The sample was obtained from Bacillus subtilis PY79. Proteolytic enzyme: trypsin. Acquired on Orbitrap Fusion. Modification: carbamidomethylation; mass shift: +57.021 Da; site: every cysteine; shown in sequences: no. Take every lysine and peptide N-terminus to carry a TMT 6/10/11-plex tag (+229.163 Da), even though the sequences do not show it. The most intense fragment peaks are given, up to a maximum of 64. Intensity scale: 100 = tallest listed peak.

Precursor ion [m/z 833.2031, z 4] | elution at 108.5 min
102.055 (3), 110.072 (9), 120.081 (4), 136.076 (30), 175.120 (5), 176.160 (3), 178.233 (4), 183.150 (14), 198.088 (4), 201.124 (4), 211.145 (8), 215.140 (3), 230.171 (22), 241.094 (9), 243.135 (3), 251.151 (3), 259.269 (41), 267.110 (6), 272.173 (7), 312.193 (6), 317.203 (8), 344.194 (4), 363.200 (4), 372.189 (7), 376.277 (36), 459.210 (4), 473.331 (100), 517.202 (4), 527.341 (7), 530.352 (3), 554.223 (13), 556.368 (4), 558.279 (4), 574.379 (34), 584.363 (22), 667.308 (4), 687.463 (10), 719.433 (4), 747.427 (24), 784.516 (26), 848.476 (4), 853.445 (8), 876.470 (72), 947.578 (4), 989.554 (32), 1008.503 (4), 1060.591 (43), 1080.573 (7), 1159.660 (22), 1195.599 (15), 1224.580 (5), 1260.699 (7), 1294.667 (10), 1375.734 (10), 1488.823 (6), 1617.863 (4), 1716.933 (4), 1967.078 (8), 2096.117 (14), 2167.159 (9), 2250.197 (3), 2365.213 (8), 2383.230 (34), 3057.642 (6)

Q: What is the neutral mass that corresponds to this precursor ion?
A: The expression (m/z − 1.00728) × 4 evaluates to 3328.783 Da.

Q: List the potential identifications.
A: SPLGYELAVTDIEVIHEATDYPITPK (confident, 99%)

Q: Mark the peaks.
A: y2 (473.331), b6 (876.470), b8 (1060.591), y1 (376.277), y3 (574.379), b20 (2383.230), b7 (989.554), Imm-Y (136.076), y5 (784.516), b5 (747.427), intact tag (230.171), b4 (584.363), b9 (1159.660), internal PL-CO (183.150), b17 (2096.117), y4 (687.463), b11 (1375.734), Imm-H (110.072), b18 (2167.159), internal PL (211.145), b16 (1967.078), b1 (317.203), b20-H2O (2365.213), b10 (1260.699), b3 (527.341), internal PIT (312.193), internal HE (267.110), b12 (1488.823), internal TDIE (459.210), a5 (719.433), a6 (848.476), internal VT (201.124), b13 (1617.863), y3-H2O (556.368), y6 (947.578), b14 (1716.933), Imm-E (102.055), internal IT (215.140), internal EL (243.135), internal IH (251.151), b19-H2O (2250.197)

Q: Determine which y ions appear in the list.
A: y1, y2, y3, y4, y5 and y6.

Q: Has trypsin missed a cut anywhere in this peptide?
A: It has none.

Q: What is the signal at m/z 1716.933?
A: That's b14 at m/z 1716.933, in other words the first 14 residues (SPLGYELAVTDIEV), charge 1+.

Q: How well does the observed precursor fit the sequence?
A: Theoretical m/z = 833.2035, thus error = -0.5 ppm.